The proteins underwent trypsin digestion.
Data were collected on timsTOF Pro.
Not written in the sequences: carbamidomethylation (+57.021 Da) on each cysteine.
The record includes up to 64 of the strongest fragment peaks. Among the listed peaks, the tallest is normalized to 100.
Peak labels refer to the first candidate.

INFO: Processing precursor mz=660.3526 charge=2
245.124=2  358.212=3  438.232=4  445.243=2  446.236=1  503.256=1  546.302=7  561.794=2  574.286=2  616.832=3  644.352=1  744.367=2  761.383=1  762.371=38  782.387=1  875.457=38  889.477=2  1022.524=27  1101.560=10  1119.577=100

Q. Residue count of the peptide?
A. Peptide length = 11 residues.

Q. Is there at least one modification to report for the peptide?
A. No modifications to list.

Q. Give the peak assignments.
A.
- y4, 546.302
- y6, 762.371
- y7, 875.457
- y7²⁺, 438.232
- y8, 1022.524
- y9, 1119.577
- y10²⁺, 616.832
- b4, 445.243
- y6-H2O, 744.367
- y8-NH3²⁺, 503.256
- y9-H2O, 1101.560
- int. LPF, 358.212
- int. PFLTD, 574.286

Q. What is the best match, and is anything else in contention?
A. SLPFLTDNKER (confident, 99%)

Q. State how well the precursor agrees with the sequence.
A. m/z calculated: 660.3513. Resulting error: +1.9 ppm.